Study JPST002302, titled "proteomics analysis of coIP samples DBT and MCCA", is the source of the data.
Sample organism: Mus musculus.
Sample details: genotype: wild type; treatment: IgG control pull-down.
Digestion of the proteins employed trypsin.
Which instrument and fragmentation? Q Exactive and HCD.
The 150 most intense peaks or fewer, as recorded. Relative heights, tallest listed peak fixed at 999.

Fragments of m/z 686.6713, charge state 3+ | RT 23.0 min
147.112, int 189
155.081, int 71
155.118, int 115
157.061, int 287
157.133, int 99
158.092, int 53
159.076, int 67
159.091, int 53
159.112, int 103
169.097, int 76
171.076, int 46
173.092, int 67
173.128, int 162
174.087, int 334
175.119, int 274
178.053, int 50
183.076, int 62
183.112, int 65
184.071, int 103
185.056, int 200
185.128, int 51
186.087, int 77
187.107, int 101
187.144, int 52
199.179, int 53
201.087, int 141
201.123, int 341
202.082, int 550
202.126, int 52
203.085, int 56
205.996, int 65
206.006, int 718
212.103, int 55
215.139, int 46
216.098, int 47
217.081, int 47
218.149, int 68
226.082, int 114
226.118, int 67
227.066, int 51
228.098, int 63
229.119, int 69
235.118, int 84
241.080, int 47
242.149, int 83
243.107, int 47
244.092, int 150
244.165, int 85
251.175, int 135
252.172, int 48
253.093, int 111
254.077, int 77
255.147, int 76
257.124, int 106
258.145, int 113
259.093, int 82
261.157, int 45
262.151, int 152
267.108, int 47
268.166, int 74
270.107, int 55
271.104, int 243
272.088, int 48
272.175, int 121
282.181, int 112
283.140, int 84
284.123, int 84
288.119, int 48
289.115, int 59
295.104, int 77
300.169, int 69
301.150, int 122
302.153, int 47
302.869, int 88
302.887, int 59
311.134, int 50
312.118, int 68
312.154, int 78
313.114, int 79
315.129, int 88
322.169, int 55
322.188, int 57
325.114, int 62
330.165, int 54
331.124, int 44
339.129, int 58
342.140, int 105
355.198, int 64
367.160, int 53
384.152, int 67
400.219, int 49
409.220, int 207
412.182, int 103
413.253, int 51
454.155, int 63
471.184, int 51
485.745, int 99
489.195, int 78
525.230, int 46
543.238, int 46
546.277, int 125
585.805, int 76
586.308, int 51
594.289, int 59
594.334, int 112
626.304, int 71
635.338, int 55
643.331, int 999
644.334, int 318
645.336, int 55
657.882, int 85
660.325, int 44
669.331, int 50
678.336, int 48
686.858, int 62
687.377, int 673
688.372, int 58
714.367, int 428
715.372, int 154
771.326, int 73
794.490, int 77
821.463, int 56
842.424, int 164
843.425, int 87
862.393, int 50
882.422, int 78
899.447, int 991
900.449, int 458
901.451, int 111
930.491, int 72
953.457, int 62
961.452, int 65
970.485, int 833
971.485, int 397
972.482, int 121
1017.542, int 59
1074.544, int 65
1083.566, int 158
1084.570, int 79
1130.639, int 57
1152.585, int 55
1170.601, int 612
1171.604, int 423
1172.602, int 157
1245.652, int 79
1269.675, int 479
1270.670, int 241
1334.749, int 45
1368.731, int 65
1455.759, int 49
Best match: NSSAENSVVSLAGQAPHFSR (confidence 99%)
Modifications: none; Calculated monoisotopic mass: 2056.9926 Da; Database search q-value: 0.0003; From protein: Coiled-coil domain-containing protein 141 (Ccdc141, E9Q8Q6); Taxon: Mus musculus; Residues the ladder does not order: N1-S2, A4-E5
What each peak is: LA-28 internal 157.133, y1-17 158.092, SA internal 159.076, SV-28 internal 159.112, AP internal 169.097, AE-28 internal 173.092, SL-28 internal 173.128, a2 174.087, y1 175.119, AE-18 internal 183.076, SL-18 internal 183.112, b2-18 184.071, b2-17 185.056, LA internal 185.128, GQ internal 186.087, SV internal 187.107, AE internal 201.087, SL internal 201.123, b2 202.082, SL internal 13C 202.126, b2 13C 203.085, EN-28 internal 216.098, EN-18 internal 226.082, PH internal 235.118, LAG internal 242.149, EN internal 244.092, AGQ internal 257.124, y2 262.151, SAE-18 internal 270.107, b3-18 271.104, b3-17 272.088, NSV-18 internal 283.140, SAE internal 288.119, b3 289.115, NSV internal 301.150, NSV internal 13C 302.153, ENS-18 internal 313.114, AEN internal 315.129, y5(2+) 322.169, ENS internal 331.124, b4-18 342.140, NSVV internal 400.219, y3 409.220, b5-18 471.184, y9(2+) 485.745, b5 489.195, y4 546.277, y11(2+) 585.805, y11(2+) 13C 586.308, y5-17 626.304, y12(2+) 635.338, y5 643.331, y5 13C 644.334, y5 13C2 645.336, y6 714.367, y6 13C 715.372, b8-18 771.326, y7 842.424, y7 13C 843.425, y8-17 882.422, y8 899.447, y8 13C 900.449, y8 13C2 901.451, y9-17 953.457, y9 970.485, y9 13C 971.485, y9 13C2 972.482, y10 1083.566, y10 13C 1084.570, y11-18 1152.585, y11 1170.601, y11 13C 1171.604, y11 13C2 1172.602, y12 1269.675, y12 13C 1270.670, y13 1368.731, y14 1455.759